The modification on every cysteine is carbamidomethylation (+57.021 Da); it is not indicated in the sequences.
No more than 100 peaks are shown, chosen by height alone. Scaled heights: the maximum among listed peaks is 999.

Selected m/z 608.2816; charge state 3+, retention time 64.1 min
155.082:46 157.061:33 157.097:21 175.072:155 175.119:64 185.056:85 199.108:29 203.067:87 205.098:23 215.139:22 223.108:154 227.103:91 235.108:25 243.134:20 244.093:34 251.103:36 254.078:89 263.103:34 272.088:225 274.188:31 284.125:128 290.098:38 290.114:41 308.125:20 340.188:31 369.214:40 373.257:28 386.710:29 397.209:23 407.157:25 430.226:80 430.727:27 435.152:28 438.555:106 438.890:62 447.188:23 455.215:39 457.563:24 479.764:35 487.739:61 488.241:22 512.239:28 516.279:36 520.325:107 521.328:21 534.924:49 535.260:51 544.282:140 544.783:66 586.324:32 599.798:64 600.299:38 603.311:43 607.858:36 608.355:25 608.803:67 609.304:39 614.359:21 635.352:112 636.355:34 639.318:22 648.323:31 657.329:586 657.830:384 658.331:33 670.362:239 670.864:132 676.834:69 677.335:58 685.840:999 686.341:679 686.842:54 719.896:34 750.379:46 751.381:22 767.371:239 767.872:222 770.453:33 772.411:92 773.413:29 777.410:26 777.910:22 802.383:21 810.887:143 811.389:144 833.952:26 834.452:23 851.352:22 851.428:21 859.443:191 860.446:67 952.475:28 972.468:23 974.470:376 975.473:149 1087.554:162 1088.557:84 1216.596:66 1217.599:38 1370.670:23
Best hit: DSSYGPEIDSHDFVVR (prob. 0.99)
Modified residues: none; Formula: C79H115N21O29; Monoisotopic mass: 1821.8170 Da; Precursor mass error: +3.3 ppm; Matched intensity: 81%; Backbone bonds with an ion: 14 of 15; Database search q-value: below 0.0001; Observed mass: 1821.823 Da
Peak identities: {"175.119": "y1", "274.188": "y2", "373.257": "y3", "520.325": "y4", "635.352": "y5", "772.411": "y6", "386.710": "y6++", "859.443": "y7", "430.226": "y7++", "974.470": "y8", "487.739": "y8++", "1087.554": "y9", "544.282": "y9++", "1216.596": "y10", "657.329": "y11++", "1370.670": "y12", "685.840": "y12++", "767.371": "y13++", "810.887": "y14++", "203.067": "b2", "290.098": "b3", "599.798": "y10-H2O++", "648.323": "y11-H2O++", "676.834": "y12-H2O++", "185.056": "b2-H2O", "272.088": "b3-H2O", "435.152": "b4-H2O", "175.072": "a2", "155.082": "int GP", "199.108": "int PE-CO", "215.139": "int EI-CO", "223.108": "int SY-CO", "227.103": "int PE", "235.108": "int DF-CO", "243.134": "int EI", "251.103": "int SY", "263.103": "int DF", "284.125": "int GPE", "290.114": "int SYG-H2O", "308.125": "int SYG", "340.188": "int PEI", "397.209": "int GPEI", "447.188": "int YGPE", "455.215": "int PEID", "430.727": "y7++ isotope", "488.241": "y8++ isotope", "521.328": "y4 isotope", "544.783": "y9++ isotope", "600.299": "y10-H2O++ isotope", "636.355": "y5 isotope", "657.830": "y11++ isotope", "658.331": "y11++ 2nd isotope", "677.335": "y12-H2O++ isotope", "686.341": "y12++ isotope", "686.842": "y12++ 2nd isotope", "767.872": "y13++ isotope", "773.413": "y6 isotope", "811.389": "y14++ isotope", "860.446": "y7 isotope", "975.473": "y8 isotope", "1088.557": "y9 isotope", "1217.599": "y10 isotope"}

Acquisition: Sample origin: Cricetulus griseus. Sample conditions: strain: CHO-K1GS (non-antibody producing); material: cell pellet; medium: CD FortiCHO with 4 mM L-glutamine; treatment: cycloheximide before harvest; dose: 100 µg/ml for 5 min; time: 96 h (exponential phase). The peptides result from digestion with trypsin. The spectra come from Orbitrap Eclipse, and fragmentation was by HCD.